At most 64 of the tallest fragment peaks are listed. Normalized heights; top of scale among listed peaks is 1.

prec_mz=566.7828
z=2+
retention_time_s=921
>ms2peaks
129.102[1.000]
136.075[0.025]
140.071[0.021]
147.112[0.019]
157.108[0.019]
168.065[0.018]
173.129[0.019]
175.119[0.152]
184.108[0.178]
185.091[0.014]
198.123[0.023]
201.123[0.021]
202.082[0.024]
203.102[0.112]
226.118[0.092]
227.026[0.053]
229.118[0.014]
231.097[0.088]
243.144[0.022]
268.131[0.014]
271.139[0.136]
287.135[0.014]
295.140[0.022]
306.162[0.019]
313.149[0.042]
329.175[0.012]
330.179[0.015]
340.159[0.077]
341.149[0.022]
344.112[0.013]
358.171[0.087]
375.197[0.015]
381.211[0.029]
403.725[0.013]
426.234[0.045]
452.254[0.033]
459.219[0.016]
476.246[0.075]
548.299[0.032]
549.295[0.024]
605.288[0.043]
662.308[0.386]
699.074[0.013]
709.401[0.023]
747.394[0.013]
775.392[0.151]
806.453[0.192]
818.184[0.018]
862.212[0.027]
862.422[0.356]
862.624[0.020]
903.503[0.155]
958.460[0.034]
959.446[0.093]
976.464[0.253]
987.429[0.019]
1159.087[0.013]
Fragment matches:
175.119 → y1+ +R
375.197 → y3+ +AE
476.246 → y4+ +T
605.288 → y5+ +E
662.308 → y6+ +G
775.392 → y7+ +L
862.422 → y8+ +S
976.464 → y9+ +N
271.139 → b2+ +[Carbamidomethyl]-VN
358.171 → b3+ +S
157.108 → y1-H2O+
287.135 → y2-NH3+
459.219 → y4-NH3+
959.446 → y9-NH3+
340.159 → b3-H2O+
129.102 → a1+
243.144 → a2+
330.179 → a3+
173.129 → internal-SL-CO
201.123 → internal-SL
202.082 → internal-NS
203.102 → internal-ET-CO
231.097 → internal-ET
Possible peptides:
1. [Carbamidomethyl]-VNSLGETAER, 85%
Chemical formula: C45H77N15O19
Theoretical neutral mass: 1131.5520 Da
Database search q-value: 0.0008
Source protein: Spectrin alpha chain, non-erythrocytic 1 (SPTAN1, Q13813)
Protein positions: 1289-1298
Species: Homo sapiens
Observed mass: 1131.551 Da
Stretches of unproven order: A8-E9

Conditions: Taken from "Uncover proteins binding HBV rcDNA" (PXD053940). Sample source (organism): Homo sapiens. Sample conditions: strain: HepG2-NTCP-K7; material: cell extract; time: 5 min; extract: streptavidin bead pull-down, urea elution. Protease: trypsin. Setup: Orbitrap Exploris 480, HCD.